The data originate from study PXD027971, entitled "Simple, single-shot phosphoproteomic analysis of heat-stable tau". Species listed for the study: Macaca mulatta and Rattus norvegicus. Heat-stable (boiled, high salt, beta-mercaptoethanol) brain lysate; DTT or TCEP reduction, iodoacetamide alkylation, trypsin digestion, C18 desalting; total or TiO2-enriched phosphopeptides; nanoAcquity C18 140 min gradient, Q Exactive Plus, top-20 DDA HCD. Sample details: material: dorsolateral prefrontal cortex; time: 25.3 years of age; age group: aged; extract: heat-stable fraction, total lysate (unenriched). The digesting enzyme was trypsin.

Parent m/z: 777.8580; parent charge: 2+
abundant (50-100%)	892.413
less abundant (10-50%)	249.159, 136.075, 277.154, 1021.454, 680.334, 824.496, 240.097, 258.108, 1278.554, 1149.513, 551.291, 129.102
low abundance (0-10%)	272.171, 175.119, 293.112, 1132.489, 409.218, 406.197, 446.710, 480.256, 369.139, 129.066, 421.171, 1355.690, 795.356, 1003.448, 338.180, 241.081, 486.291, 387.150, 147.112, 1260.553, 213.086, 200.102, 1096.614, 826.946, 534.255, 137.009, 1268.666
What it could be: {"LYEQEPDEAAAYR": 0.99}
Explained intensity: 84%
Bond coverage: 11 of 12
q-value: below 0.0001
Precursor neutral mass: 1553.701 Da
Order taken from the database: L1-Y2
What each peak is: y1 +R (175.119) | y2 +Y (338.180) | y3 +A (409.218) | y4 +A (480.256) | y5 +A (551.291) | y6 +E (680.334) | y7 +D (795.356) | y8 +P (892.413) | y8^2 (446.710) | y9 +E (1021.454) | y10 +Q (1149.513) | y11 +E (1278.554) | b2 +LY (277.154) | b3 +E (406.197) | b4 +Q (534.255) | y9-18 (1003.448) | y10-17 (1132.489) | y11-18 (1260.553) | a2 (249.159) | internal-PD (213.086) | internal-EQ-18 (240.097) | internal-EQ (258.108) | internal-YE (293.112) | internal-EQE-18 (369.139) | internal-EQE (387.150) | internal-YEQ (421.171) | Imm-Y (136.075)